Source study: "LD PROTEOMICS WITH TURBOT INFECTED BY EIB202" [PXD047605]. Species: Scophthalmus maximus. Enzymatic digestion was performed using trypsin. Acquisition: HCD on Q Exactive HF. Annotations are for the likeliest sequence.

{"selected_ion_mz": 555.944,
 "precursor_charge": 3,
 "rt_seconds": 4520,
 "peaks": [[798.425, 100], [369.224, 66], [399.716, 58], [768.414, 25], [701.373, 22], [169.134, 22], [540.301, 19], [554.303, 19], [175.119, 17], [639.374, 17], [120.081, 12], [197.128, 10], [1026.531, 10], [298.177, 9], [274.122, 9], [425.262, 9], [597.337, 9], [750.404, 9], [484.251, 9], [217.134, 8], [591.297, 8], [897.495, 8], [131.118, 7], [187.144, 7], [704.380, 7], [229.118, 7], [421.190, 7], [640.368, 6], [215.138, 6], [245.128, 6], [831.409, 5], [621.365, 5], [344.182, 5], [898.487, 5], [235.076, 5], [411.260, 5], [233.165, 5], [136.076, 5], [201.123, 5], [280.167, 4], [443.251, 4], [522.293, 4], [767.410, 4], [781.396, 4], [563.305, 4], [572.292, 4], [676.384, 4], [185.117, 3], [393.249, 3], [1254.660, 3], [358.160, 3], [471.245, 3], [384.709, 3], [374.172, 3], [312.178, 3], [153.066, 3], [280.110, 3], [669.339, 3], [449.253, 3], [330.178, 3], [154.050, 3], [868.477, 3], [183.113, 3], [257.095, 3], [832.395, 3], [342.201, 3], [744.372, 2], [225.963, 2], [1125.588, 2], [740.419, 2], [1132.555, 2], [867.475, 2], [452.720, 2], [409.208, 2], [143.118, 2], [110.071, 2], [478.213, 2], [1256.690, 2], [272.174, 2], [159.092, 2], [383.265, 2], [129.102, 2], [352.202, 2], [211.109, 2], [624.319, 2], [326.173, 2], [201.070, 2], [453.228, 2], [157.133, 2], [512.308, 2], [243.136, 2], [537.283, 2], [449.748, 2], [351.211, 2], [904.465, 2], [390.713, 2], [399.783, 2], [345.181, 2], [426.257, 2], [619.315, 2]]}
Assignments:
y3: 369.22
y1: 175.12
imm(F): 120.08
b2: 274.12
y5: 597.34
y4: 484.25
b5: 591.30
b6: 704.38
b3: 421.19
y7: 831.41
y7-CH4SO: 767.41
a5: 563.31
a6: 676.38
y3²⁺: 185.12
y6: 744.37
y10: 1132.56
int(C[+57.0215]FIG): 478.21
y2: 272.17
y3-NH3: 352.20
int(IDP): 326.17
Possible sequences:
  LC[+57.0215]FIGLMSM[+15.9949]IDPPR: 99%
Mods: carbamidomethylation on C2 and oxidation on M9; Molecular formula: C73H120N18O20S3; Calculated mass: 1664.8088 Da; Bonds covered: 12 of 13; Precursor neutral mass: 1664.810 Da; Stretches of unproven order: L1-C2